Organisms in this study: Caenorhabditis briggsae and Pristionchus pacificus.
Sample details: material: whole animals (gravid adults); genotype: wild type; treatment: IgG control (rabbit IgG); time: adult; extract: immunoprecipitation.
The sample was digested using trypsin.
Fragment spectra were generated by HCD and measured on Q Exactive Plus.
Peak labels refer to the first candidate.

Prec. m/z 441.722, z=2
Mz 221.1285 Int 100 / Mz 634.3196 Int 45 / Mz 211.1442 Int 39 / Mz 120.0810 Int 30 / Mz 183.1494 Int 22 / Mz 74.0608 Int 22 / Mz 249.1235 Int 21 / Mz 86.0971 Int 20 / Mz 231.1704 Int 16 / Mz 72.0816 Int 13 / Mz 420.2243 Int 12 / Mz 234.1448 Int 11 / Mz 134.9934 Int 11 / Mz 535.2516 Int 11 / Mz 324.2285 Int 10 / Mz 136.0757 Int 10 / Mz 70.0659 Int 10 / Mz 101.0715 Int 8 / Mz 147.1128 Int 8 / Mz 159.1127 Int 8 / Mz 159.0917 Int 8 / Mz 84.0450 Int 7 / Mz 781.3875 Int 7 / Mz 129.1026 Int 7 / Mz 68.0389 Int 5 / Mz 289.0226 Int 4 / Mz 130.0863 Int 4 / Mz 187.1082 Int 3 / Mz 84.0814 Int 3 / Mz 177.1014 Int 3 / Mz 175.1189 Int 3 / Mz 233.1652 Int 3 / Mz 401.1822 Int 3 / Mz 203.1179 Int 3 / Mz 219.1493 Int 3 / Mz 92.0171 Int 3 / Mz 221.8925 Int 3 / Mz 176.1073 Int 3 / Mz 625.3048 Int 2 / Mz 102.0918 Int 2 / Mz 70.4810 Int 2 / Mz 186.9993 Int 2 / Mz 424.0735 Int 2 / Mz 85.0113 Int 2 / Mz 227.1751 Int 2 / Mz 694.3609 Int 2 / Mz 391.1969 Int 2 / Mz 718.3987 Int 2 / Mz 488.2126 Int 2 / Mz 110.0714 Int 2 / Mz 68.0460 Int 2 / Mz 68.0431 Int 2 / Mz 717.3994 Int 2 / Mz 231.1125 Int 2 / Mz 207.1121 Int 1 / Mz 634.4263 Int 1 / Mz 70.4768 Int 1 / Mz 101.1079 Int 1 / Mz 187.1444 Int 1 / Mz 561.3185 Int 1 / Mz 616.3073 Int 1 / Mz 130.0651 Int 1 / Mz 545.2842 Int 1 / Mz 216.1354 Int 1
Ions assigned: y1 = 147.11; y2 = 234.14; y3 = 420.22; y4 = 535.25; y5 = 634.32; y6 = 781.39; y6^2 = 391.20; b2 = 249.12; y1-H2O = 129.10; y1-NH3 = 130.09; y2-H2O = 216.14; y5-H2O = 616.31; b2-H2O = 231.11; a1 = 74.06; a2 = 221.13; int(VDW) = 401.18; int(VDWS) = 488.21; immonium V = 72.08; immonium K-NH3 = 84.08; immonium K = 101.11; immonium F = 120.08; immonium W = 159.09
Proposed sequence: TFVDWSK
Reliability: 0.99
Mods: none | Molecular formula: C42H59N9O12 | Calculated mass: 881.4283 Da | Matched intensity: 57% | Cleavages seen: 6 of 6 | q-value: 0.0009 | Protein match: UTP--glucose-1-phosphate uridylyltransferase (WBGene00098047, A0A2A6CD55) | Species: Pristionchus pacificus | Neutral mass: 881.429 Da